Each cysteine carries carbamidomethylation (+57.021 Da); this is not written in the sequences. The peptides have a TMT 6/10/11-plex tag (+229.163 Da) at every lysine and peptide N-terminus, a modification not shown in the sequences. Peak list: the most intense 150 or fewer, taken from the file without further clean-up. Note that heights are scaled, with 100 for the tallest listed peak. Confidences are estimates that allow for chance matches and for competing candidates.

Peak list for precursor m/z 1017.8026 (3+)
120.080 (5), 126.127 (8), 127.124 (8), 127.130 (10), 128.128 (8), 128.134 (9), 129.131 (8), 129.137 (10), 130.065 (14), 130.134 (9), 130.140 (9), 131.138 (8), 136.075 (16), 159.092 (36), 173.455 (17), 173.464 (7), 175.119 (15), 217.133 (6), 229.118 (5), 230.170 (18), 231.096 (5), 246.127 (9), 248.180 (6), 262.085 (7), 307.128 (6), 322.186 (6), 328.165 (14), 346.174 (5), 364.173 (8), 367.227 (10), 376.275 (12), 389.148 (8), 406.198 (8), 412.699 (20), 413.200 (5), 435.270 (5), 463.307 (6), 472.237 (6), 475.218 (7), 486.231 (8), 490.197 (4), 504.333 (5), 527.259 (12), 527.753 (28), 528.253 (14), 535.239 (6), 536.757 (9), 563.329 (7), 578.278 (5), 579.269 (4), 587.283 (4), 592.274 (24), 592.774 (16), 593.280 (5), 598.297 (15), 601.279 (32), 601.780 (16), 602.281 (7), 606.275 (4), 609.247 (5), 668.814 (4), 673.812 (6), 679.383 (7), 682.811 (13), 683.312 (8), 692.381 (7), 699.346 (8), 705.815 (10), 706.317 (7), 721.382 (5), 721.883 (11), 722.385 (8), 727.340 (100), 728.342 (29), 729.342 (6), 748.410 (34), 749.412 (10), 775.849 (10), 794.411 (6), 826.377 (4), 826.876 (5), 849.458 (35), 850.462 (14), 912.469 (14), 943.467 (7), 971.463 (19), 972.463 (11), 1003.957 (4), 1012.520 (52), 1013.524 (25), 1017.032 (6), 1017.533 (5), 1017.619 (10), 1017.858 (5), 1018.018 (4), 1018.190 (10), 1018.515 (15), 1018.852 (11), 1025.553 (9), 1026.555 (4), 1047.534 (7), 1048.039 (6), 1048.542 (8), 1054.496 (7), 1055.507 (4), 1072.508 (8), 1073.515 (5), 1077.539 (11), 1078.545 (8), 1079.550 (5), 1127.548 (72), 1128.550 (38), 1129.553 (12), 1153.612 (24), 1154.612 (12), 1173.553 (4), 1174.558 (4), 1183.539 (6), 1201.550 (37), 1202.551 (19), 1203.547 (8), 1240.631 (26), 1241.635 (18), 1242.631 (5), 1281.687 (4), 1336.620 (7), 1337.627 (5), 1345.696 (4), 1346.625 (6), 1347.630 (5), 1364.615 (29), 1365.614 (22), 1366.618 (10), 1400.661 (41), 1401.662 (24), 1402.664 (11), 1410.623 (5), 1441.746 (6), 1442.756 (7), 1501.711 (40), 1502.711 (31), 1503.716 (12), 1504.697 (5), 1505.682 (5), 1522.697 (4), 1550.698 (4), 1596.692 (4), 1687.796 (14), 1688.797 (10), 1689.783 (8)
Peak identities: b4 (727.340), y9 (1127.548), y8 (1012.520), y11 (1400.661), y12 (1501.711), y9 iso1 (1128.550), b8 (1201.550), imm. W (159.092), y7 (849.458), y6 (748.410), b8++ (601.279), y12 iso1 (1502.711), b9 (1364.615), b4 iso1 (728.342), b7-H2O++ (527.753), y10 (1240.631), y8 iso1 (1013.524), b8-H2O++ (592.274), y11 iso1 (1401.662), b9 iso1 (1365.614), b5++ (412.699), b6 (971.463), b8 iso1 (1202.551), y10 iso1 (1241.635), whole tag (230.170), b8++ iso1 (601.780), imm. Y (136.075), b8-H2O++ iso1 (592.774), y1 (175.119), b3 (598.297), y13 (1687.796), b7-H2O++ iso1 (528.253), y7 iso1 (850.462), internal PFT-H2O (328.165), b9++ (682.811), y12 iso2 (1503.716), b2 (527.259), y9 iso2 (1129.553), y11 iso2 (1402.664), b6 iso1 (972.463), b9 iso2 (1366.618), y6 iso1 (749.412), b1 (367.227), b10++ (775.849), reporter ion (127.130), reporter ion (129.137), y13 iso1 (1688.797), b7++ (536.757), reporter ion (128.134), reporter ion (130.134), reporter ion (130.140), a4 (699.346), reporter ion (131.138), b6++ (486.231), reporter ion (127.124), b4++ (364.173), b8 iso2 (1203.547), internal CID (389.148), reporter ion (126.127), reporter ion (129.131), b7 (1072.508), b9++ iso1 (683.312), reporter ion (128.128), b7-H2O (1054.496), b8++ iso2 (602.281), y4 (563.329), internal TC (262.085), a9 (1336.620), internal EPFT (475.218), a6 (943.467), y2 (322.186), b8-H2O (1183.539), b4 iso2 (729.342), b5++ iso1 (413.200), b7 iso1 (1073.515), y3 (435.270), a9 iso1 (1337.627), imm. F (120.080), b8-H2O++ iso2 (593.280), internal PFT (346.174), b11++ iso1 (826.876), internal ID (229.118), internal TE (231.096), y10 iso2 (1242.631), a8 (1173.553), b11++ (826.377), b7-H2O iso1 (1055.507), b10 (1550.698), internal TCID (490.197), a10 (1522.697), a8 iso1 (1174.558)
Top hit: HCAEPFTEYWTCIDYTGQQLFR [99%]
Intensity explained: 76%; Bonds covered: 20 of 21; Protein: NADH dehydrogenase [ubiquinone] 1 alpha subcomplex subunit 8 (NDUFA8, P51970); Protein positions: 77-98; Measured neutral mass: 3050.386 Da; Order not shown by the fragments: G17-Q18

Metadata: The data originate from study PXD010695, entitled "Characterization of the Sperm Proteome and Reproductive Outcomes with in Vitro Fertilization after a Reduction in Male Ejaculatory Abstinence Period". The sample originates from Homo sapiens. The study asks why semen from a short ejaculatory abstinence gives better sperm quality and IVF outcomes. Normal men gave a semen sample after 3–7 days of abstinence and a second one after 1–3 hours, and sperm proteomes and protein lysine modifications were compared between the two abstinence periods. Recorded for this sample: material: sperm from semen; clinical group: normal. Peptides were generated by digestion with trypsin. How were the spectra acquired? On Orbitrap Fusion, using HCD.